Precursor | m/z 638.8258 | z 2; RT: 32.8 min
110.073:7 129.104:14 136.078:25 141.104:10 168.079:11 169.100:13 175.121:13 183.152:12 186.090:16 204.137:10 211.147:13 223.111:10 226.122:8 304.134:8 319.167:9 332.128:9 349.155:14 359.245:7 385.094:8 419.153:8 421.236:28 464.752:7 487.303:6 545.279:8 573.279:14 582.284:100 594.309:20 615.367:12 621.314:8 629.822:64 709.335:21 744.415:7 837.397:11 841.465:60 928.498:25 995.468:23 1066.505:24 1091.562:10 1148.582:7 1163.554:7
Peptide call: QGYSPEQQALR
Estimated confidence: 0.99
Chemical formula: C54H85N17O19
Calculated mass: 1275.6208 Da
Error: +12.7 ppm
Bonds covered: 9 of 10
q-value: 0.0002
Species: Brochothrix thermosphacta
Neutral mass: 1275.637 Da
Stretches of unproven order: A9-L10
Fragment annotation:
imm. Y: 136.078
b2-H2O+: 168.079
y1+: 175.121
b2+: 186.090
b3-NH3+: 332.128
b3+: 349.155
y3+: 359.245
y7++: 421.236
y8++: 464.752
y4+: 487.303
y5+: 615.367
precursor-H2O++: 629.822
y6+: 744.415
y7+: 841.465
y8+: 928.498
y9+: 1091.562
y10+: 1148.582

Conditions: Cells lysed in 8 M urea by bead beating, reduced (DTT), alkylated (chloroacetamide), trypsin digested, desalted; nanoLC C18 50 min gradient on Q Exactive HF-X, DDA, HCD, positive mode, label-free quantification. Enzyme: trypsin. Precursors were fragmented using HCD; instrument: Q Exactive HF-X.